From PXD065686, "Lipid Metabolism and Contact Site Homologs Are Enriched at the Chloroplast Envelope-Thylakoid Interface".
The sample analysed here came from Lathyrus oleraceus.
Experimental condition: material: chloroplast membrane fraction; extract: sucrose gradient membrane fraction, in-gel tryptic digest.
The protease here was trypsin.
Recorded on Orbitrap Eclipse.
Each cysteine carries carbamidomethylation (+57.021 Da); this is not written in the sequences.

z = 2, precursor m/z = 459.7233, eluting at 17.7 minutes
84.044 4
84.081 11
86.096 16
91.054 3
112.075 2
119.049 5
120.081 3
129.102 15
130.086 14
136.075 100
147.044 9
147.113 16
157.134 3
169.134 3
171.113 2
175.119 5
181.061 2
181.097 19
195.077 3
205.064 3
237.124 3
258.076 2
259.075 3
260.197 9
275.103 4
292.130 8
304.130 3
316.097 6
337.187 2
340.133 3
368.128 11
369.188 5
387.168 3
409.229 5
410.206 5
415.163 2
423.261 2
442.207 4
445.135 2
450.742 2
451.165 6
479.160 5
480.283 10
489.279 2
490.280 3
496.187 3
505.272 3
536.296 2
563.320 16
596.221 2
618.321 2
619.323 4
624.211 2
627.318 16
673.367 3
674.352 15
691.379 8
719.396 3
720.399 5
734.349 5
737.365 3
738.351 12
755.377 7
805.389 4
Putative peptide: YQM[Oxidation]GYIK (very high)
Formula: C42H63N9O12S
Explained intensity: 63%
Backbone bonds with an ion: 6 of 6
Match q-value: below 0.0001
Source protein: DNA-directed RNA polymerase subunit beta' (rpoC1, A0A0F6NFZ7)
Residues: 102-108
Organism: Pisum sativum
Precursor neutral mass: 917.432 Da
Order taken from the database: none
Marked peaks:
84.044 4 immonium Q-NH3
84.081 11 immonium K-NH3
86.096 16 immonium L/I
91.054 3 ?
112.075 2 ?
119.049 5 ?
120.081 3 ?
129.102 15 y1-H2O+
130.086 14 y1-NH3+
136.075 100 immonium Y
147.044 9 ?
147.113 16 y1+
157.134 3 ?
169.134 3 ?
171.113 2 ?
175.119 5 ?
181.061 2 ?
181.097 19 ?
195.077 3 ?
205.064 3 int. M[Oxidation]G
237.124 3 ?
258.076 2 ?
259.075 3 ?
260.197 9 y2+
275.103 4 b2-NH3+
292.130 8 b2+
304.130 3 ?
316.097 6 ?
337.187 2 ?
340.133 3 ?
368.128 11 int. M[Oxidation]GY
369.188 5 ?
387.168 3 ?
409.229 5 ?
410.206 5 ?
415.163 2 ?
423.261 2 y3+
442.207 4 ?
445.135 2 ?
450.742 2 ?
451.165 6 ?
479.160 5 b4-NH3+
480.283 10 y4+
489.279 2 ?
490.280 3 ?
496.187 3 b4+
505.272 3 ?
536.296 2 ?
563.320 16 y5-CH4SO+
596.221 2 ?
618.321 2 ?
619.323 4 ?
624.211 2 ?
627.318 16 y5+
673.367 3 ?
674.352 15 ?
691.379 8 y6-CH4SO+
719.396 3 ?
720.399 5 ?
734.349 5 ?
737.365 3 ?
738.351 12 y6-NH3+
755.377 7 y6+
805.389 4 ?